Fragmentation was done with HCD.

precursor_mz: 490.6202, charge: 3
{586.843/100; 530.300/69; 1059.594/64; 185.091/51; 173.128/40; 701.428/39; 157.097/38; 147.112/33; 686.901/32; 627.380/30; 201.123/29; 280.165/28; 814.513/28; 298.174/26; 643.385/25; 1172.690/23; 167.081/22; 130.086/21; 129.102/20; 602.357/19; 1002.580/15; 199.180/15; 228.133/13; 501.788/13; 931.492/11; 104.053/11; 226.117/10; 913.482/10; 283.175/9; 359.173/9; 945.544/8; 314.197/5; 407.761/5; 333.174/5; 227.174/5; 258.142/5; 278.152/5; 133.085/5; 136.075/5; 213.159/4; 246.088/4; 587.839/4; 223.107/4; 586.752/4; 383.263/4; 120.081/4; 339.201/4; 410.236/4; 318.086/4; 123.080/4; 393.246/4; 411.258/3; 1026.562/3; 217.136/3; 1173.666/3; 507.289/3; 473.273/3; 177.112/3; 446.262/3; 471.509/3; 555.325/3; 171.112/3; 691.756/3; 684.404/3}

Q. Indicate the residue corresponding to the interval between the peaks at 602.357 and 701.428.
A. A residue mass of 99.068, that of valine (V), matches the observed gap of 99.071.

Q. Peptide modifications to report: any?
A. Negative.

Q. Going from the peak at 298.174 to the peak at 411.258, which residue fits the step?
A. The spacing comes out at 113.084. That corresponds to leucine or isoleucine (L/I), residue mass 113.084.

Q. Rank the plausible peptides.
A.
- PSILGGMIVRIGEK	confident

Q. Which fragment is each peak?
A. y1 = 147.112; y3 = 333.174; y4 = 446.262; y5 = 602.357; y6 = 701.428; y7 = 814.513; y7 2+ = 407.761; y8 = 945.544; y8 2+ = 473.273; y9 = 1002.580; y9 2+ = 501.788; y10 = 1059.594; y10 2+ = 530.300; y11 = 1172.690; y11 2+ = 586.843; y12 2+ = 643.385; y13 2+ = 686.901; b2 = 185.091; b3 = 298.174; b4 = 411.258; y1-H2O = 129.102; y1-NH3 = 130.086; y2-H2O = 258.142; y6-NH3 = 684.404; b2-H2O = 167.081; b3-H2O = 280.165; b4-H2O = 393.246; b6-H2O = 507.289; a2 = 157.097; a4 = 383.263; int. LG = 171.112; int. SI-CO = 173.128; int. IL-CO = 199.180; int. SI = 201.123; int. IV = 213.159; int. IL = 227.174; int. LGG = 228.133; int. GGM = 246.088; int. LGGM = 359.173; imm M = 104.053

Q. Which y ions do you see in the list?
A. y1, y3, y4, y5, y6, y7, y8, y9, y10, y11, y12 and y13.

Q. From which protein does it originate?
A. ATP synthase peripheral stalk subunit OSCP, mitochondrial (ATP5PO, P48047), residues 179 to 192.

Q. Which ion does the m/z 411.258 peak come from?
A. The peak at m/z 411.258 is b4: the first 4 residues (PSIL), charge 1+.

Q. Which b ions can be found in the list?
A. b2, b3 and b4.